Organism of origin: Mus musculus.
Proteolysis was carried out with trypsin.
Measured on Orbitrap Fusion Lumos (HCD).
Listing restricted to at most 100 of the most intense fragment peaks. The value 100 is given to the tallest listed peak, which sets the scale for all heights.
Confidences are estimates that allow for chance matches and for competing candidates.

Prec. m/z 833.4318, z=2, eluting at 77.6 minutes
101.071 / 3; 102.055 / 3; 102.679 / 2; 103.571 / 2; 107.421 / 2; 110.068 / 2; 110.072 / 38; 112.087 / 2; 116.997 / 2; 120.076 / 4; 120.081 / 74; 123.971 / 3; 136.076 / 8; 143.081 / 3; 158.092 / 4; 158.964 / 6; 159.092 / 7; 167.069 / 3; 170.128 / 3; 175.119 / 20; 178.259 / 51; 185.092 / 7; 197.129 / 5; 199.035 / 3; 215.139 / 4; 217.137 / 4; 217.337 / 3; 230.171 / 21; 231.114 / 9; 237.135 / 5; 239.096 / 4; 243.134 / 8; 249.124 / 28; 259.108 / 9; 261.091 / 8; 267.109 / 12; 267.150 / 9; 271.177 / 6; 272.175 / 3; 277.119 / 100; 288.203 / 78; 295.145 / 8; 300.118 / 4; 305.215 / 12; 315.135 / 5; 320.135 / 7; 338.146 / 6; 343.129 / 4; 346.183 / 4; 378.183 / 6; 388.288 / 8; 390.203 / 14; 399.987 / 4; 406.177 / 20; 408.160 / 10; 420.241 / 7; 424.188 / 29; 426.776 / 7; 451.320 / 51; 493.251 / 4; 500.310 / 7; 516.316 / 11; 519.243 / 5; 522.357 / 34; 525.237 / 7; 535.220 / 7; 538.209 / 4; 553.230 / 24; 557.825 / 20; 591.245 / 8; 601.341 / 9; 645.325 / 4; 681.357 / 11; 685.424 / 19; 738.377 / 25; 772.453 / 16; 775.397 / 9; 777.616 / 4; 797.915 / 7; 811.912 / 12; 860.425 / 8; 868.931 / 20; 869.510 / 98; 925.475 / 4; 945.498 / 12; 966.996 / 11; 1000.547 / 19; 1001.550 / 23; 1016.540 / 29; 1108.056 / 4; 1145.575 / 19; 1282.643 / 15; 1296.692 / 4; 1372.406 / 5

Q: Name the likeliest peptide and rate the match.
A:
- EFFEIMPSYAK[TMTpro], 99%

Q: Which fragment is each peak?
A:
102.055,a1
120.081,imm F
136.076,imm Y
185.092,internal PS
215.139,internal EI-28
243.134,internal EI
249.124,a2
259.108,b2-18
267.150,internal FF-28
277.119,b2
295.145,internal FF
305.215,intact tag
390.203,internal FEI
406.177,b3-18
424.188,b3
451.320,y1
522.357,y2
525.237,a4
535.220,b4-18
553.230,b4
685.424,y3
772.453,y4
869.510,y5
1000.547,y6
1001.550,y6 isotope

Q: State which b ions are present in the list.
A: b2, b3 and b4.

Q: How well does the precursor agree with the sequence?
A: A theoretical m/z of 833.4295 puts the error at +2.7 ppm.

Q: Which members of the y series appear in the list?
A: y1, y2, y3, y4, y5 and y6.

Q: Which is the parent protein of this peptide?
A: Propionyl-CoA carboxylase beta chain, mitochondrial (Pccb, Q99MN9), residues 330 to 340.